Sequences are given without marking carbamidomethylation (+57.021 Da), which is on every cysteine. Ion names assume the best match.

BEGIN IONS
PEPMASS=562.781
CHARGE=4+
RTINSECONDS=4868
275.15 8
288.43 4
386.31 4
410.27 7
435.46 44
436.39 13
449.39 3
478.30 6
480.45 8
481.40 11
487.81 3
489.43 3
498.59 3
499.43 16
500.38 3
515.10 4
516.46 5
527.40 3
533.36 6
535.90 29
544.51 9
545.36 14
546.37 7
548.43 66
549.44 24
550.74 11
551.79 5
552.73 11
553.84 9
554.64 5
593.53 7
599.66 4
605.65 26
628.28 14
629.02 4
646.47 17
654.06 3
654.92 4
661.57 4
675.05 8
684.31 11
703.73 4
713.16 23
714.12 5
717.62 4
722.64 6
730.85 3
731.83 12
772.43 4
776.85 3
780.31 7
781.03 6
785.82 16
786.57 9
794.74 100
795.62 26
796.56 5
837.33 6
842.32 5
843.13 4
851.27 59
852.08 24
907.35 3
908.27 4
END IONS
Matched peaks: 435.46 = y3 | 436.39 = y3 M+1 | 548.43 = y4 | 549.44 = y4 M+1 | 605.65 = b11^2 | 646.47 = b12-H2O^2 | 661.57 = y5 | 713.16 = b13^2 | 717.62 = y11^2 | 794.74 = b14^2 | 851.27 = b15^2
First choice: AQSDGIWGEHEVDYILFLR (90%)
Mods: none
Molecular formula: C103H150N26O31
Calculated mass: 2247.0960 Da
Intensity explained: 48%
Backbone bonds with an ion: 6 of 18
Protein: Isopentenyl-diphosphate Delta-isomerase 1 (Idi1, P58044)
Taxon: Mus musculus
Precursor neutral mass: 2247.095 Da

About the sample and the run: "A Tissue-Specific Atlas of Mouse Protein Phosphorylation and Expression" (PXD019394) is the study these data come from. This sample is of Mus musculus origin. Recorded for this sample: run type: fraction series; material: brain; extract: whole proteome, in-gel tryptic digest; fraction: 11. Cleavage enzyme: trypsin. Fragmentation: CID; instrument: LTQ Orbitrap. Low-resolution MS/MS; allow 0.5 m/z on fragment masses.